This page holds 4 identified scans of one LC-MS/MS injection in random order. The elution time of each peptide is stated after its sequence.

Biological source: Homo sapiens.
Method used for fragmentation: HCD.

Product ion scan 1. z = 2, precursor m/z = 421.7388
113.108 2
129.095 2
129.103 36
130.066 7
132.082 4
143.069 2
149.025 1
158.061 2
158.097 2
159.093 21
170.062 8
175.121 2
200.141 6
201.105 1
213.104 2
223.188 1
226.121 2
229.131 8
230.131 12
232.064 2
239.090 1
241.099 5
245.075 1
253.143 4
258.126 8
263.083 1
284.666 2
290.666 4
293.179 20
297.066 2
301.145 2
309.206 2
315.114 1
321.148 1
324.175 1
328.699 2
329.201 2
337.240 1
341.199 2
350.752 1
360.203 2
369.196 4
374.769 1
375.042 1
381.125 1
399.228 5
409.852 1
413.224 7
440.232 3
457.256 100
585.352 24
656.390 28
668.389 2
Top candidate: WAKPQGR
Reliability: near certain
Runners-up: none in contention
Fragment assignments: imm W 159.093 | y1+ 175.121 | internal AK 200.141 | internal PQ 226.121 | y4++ 229.131 | a2+ 230.131 | b2+ 258.126 | y5-NH3++ 284.666 | y5++ 293.179 | y6++ 328.699 | y3+ 360.203 | b3-NH3+ 369.196 | parent-NH3++ 413.224 | y4-NH3+ 440.232 | y4+ 457.256 | y5+ 585.352 | y6+ 656.390
RT (min): 22.7

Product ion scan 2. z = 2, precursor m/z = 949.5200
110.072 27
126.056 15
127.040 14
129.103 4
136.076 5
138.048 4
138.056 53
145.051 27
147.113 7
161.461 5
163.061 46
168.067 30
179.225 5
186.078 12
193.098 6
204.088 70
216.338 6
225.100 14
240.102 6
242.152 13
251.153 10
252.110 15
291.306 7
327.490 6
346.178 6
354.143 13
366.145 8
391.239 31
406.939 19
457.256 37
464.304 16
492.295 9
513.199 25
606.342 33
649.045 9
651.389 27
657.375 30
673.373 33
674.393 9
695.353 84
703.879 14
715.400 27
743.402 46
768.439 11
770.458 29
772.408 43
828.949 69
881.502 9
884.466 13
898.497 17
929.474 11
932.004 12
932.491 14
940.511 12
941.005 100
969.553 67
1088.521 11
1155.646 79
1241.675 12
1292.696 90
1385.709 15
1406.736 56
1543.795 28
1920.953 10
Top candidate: IQLHNHWAQLTVGAGPR
Reliability: near certain
Runners-up: none in contention
Fragment assignments: imm H 110.072 | b2+ 242.152 | internal LH 251.153 | internal HN 252.110 | y5+ 457.256 | a4+ 464.304 | b4+ 492.295 | b5+ 606.342 | y7+ 657.375 | y13-NH3++ 695.353 | y13++ 703.879 | b6+ 743.402 | y8+ 770.458 | y14++ 772.408 | y15++ 828.949 | y9-NH3+ 881.502 | y16-NH3++ 884.466 | y9+ 898.497 | b7+ 929.474 | parent-H2O++ 940.511 | parent-NH3++ 941.005 | y10+ 969.553 | y11+ 1155.646 | b10+ 1241.675 | y12+ 1292.696 | y13+ 1406.736 | y14+ 1543.795
RT (min): 42.5

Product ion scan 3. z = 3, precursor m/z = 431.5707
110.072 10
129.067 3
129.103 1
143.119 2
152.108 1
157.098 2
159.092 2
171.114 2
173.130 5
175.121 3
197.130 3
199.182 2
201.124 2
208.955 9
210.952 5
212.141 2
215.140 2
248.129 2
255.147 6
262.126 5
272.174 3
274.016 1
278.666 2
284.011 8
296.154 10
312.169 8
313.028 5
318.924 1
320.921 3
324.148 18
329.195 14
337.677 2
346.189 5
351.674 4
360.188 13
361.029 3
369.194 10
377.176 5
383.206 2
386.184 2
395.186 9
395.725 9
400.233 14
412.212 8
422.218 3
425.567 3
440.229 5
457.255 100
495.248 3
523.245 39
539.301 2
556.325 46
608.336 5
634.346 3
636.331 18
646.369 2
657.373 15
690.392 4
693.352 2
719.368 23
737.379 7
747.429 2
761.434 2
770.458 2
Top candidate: HWAQLTVGAGPR
Reliability: near certain
Runners-up: none in contention
Fragment assignments: imm H 110.072 | internal GA 129.067 | internal VG-CO 129.103 | internal VG 157.098 | imm W 159.092 | internal TV-CO 173.130 | y1+ 175.121 | internal LT-H2O 197.130 | internal TV 201.124 | internal LT 215.140 | y2-NH3+ 255.147 | b4++ 262.126 | y2+ 272.174 | y6++ 278.666 | a2+ 296.154 | y3-NH3+ 312.169 | b2+ 324.148 | y3+ 329.195 | b6-H2O++ 360.188 | b6++ 369.194 | b3-H2O+ 377.176 | y4-NH3+ 383.206 | internal WAQ 386.184 | b3+ 395.186 | y4+ 400.233 | parent-H2O+++ 425.567 | y5-NH3+ 440.229 | y5+ 457.255 | a4+ 495.248 | b4+ 523.245 | y6-NH3+ 539.301 | y6+ 556.325 | a5+ 608.336 | b5+ 636.331 | y7+ 657.373 | b6-H2O+ 719.368 | b6+ 737.379 | y8+ 770.458
RT (min): 37.3

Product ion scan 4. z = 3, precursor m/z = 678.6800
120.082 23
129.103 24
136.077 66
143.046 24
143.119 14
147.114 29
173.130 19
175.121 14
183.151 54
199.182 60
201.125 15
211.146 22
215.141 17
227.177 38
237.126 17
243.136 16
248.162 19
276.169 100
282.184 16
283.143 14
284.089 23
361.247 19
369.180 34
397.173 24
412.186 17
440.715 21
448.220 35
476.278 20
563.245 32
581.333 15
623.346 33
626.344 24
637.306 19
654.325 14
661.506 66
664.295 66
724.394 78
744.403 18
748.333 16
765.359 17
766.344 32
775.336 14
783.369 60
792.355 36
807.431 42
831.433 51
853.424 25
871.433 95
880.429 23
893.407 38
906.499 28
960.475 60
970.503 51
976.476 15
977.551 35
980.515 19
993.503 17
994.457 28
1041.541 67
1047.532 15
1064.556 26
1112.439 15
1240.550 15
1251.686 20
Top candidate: LSNGPGQEPIAVM[Oxidation]TFDLTK
Reliability: very likely
Runners-up: none in contention
Fragment assignments: imm F 120.082 | y1-H2O+ 129.103 | y1+ 147.114 | a2+ 173.130 | b2+ 201.125 | y2+ 248.162 | internal PIA 282.184 | internal PGQ 283.143 | y3+ 361.247 | internal PGQE 412.186 | y4+ 476.278 | y5+ 623.346 | y11++ 626.344 | b7-NH3+ 637.306 | b7+ 654.325 | y6+ 724.394 | b8-H2O+ 765.359 | b8-NH3+ 766.344 | b8+ 783.369 | y7-CH4SO+ 807.431 | y7-H2O+ 853.424 | y7+ 871.433 | b9+ 880.429 | y8-CH4SO+ 906.499 | y8+ 970.503 | b10-NH3+ 976.476 | b10+ 993.503 | y9+ 1041.541 | b11-NH3+ 1047.532 | b11+ 1064.556 | y11+ 1251.686
RT (min): 50.5